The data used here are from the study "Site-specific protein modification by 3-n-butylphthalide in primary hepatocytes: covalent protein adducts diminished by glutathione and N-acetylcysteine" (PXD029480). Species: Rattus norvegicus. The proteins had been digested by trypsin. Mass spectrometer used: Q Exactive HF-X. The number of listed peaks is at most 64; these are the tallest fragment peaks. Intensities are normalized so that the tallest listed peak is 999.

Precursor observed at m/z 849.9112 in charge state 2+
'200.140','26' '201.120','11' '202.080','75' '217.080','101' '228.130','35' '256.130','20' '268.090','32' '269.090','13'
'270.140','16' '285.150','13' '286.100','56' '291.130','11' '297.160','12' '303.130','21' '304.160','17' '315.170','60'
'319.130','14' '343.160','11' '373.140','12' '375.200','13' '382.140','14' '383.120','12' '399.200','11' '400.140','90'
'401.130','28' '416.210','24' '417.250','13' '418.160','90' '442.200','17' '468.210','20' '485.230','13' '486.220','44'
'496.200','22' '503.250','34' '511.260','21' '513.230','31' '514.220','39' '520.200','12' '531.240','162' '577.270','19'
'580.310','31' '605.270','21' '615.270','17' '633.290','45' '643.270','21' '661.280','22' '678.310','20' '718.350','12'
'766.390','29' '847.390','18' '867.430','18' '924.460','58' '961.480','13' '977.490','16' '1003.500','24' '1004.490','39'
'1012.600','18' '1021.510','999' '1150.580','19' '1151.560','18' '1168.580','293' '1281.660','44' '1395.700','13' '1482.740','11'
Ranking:
- DTSNLFPGTWYLER (0.99)
Mods: none
Formula: C78H111N19O24
Monoisotopic mass: 1697.8049 Da
Precursor mass error: +1.7 ppm
Intensity explained: 77%
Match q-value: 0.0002
From protein: Hydroxymethylglutaryl-CoA synthase, mitochondrial (Hmgcs2, P22791)
Location: 481-494
Protein's organism: Rattus norvegicus
Specificity: one end was not made by the enzyme
Ions assigned: 217.080 -> b_2, 256.130 -> int. PGT, 286.100 -> b_3-H2O, 303.130 -> int. TSN, 304.160 -> y_2, 375.200 -> int. NLF, 400.140 -> b_4-H2O, 401.130 -> b_4-NH3, 417.250 -> y_3, 418.160 -> b_4, 503.250 -> a_5, 511.260 -> y_8²⁺, 513.230 -> b_5-H2O, 514.220 -> b_5-NH3, 531.240 -> b_5, 580.310 -> y_4, 605.270 -> int. PGTWY, 661.280 -> b_6-NH3, 678.310 -> b_6, 766.390 -> y_5, 867.430 -> y_6, 924.460 -> y_7, 1003.500 -> y_8-H2O, 1004.490 -> y_8-NH3, 1021.510 -> y_8, 1150.580 -> y_9-H2O, 1151.560 -> y_9-NH3, 1168.580 -> y_9, 1281.660 -> y_10, 1395.700 -> y_11, 1482.740 -> y_12